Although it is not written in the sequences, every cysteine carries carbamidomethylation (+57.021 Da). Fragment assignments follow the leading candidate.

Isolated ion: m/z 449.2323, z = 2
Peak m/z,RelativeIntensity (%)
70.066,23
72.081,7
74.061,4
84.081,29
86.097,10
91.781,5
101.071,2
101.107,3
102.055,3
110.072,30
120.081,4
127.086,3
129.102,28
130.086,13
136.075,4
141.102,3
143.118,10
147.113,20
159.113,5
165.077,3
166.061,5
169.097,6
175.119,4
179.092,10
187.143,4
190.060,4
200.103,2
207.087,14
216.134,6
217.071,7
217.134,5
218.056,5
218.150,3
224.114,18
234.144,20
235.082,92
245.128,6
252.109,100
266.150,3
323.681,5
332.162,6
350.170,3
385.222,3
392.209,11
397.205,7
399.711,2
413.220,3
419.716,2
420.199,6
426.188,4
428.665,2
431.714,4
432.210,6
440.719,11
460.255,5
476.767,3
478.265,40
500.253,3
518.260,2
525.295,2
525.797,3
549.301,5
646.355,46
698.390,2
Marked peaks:
147.113	y1
234.144	y2
478.265	y4
549.301	y5
646.355	y6
323.681	y6^2
392.209	y7^2
252.109	b2
420.199	b4
129.102	y1-H2O
130.086	y1-NH3
216.134	y2-H2O
460.255	y4-H2O
266.150	y5-H2O^2
235.082	b2-NH3
224.114	a2
440.719	parent-NH3^2
141.102	int. PA-CO
169.097	int. PA
217.134	int. PF-CO
245.128	int. PF
332.162	int. PFS
413.220	int. PAPF
500.253	int. PAPFS
70.066	immonium P
84.081	immonium K-NH3
101.107	immonium K
110.072	immonium H
120.081	immonium F
Candidate peptides:
  NHPAPFSK - very strong
Modifications: none
Elemental formula: C41H60N12O11
Theoretical neutral mass: 896.4505 Da
Precursor mass error: -0.4 ppm
Share of listed intensity explained: 78%
Bonds covered: 6 of 7
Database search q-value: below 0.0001
Source protein: Heat shock 70 kDa protein 4L (Hspa4l, P48722)
Location: 423-430
Taxon: Mus musculus
Precursor neutral mass: 896.450 Da
Residues the ladder does not order: P5-F6

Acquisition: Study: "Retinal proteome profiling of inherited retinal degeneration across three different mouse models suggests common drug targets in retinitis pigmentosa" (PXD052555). The sample was sourced from Mus musculus. Sample details: material: retina; genotype: wild type; health: healthy; time: postnatal day 38; setting: dark rearing to postnatal day 28, then cyclic light rearing for 9 days; sex: female. Digestion enzyme: trypsin. Instrument and fragmentation method: Q Exactive, HCD.